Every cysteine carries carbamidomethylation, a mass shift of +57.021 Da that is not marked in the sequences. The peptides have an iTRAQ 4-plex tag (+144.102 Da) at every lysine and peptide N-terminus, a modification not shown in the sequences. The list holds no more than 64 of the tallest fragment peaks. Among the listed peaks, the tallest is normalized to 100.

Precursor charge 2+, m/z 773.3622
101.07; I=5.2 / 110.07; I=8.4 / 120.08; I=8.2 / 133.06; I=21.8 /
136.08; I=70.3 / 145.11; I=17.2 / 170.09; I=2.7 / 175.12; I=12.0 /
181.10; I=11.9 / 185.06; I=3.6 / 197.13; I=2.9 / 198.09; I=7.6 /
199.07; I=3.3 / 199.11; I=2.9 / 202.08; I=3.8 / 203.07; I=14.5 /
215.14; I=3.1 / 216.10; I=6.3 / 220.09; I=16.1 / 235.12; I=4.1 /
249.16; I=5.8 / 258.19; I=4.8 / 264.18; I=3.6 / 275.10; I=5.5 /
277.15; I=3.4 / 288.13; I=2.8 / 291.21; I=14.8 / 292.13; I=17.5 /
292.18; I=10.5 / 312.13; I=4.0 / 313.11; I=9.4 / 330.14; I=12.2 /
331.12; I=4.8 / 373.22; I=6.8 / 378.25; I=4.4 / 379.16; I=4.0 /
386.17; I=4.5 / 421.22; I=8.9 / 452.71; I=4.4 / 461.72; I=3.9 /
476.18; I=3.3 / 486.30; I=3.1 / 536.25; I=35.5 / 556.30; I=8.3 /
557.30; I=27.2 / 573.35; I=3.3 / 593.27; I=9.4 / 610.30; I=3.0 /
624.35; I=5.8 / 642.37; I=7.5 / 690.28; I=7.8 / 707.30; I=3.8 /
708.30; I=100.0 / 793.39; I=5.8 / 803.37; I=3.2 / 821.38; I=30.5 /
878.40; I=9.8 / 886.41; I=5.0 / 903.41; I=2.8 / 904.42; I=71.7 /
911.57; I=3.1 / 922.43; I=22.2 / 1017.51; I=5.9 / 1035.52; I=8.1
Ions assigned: 133.06: y1, 220.09: y2, 292.18: b1, 421.22: b2, 536.25: b3, 593.27: b4, 708.30: b5, 821.38: b6, 922.43: b7, 1035.52: b8, 202.08: y2-18, 203.07: y2-17, 330.14: y3-18, 331.12: y3-17, 690.28: b5-18, 803.37: b6-18, 904.42: b7-18, 1017.51: b8-18, 264.18: a1, 793.39: a6, 197.13: internal LT-18, 198.09: internal QS-18, 215.14: internal LT, 216.10: internal QS, 249.16: internal LY-28, 277.15: internal LY, 292.13: internal YQ, 379.16: internal YQS, 101.07: immonium Q, 120.08: immonium F, 136.08: immonium Y, 145.11: whole tag
Peptide call: FEDGDLTLYQSN
Conf.: 0.99
Next best: -
PTMs: only the fixed ones
Monoisotopic mass: 1544.7117 Da
Matched intensity: 73%
Backbone bonds with an ion: 10 of 11
Measured neutral mass: 1544.710 Da
Specificity: one end was not made by the enzyme
Order taken from the database: Y9-Q10

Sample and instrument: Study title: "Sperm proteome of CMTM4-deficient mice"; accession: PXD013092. The sample comes from Mus musculus. Sample conditions: material: sperm; itraq mix: Cmtm4 knockout and wild type. The digesting enzyme was trypsin. Acquisition was done on Q Exactive.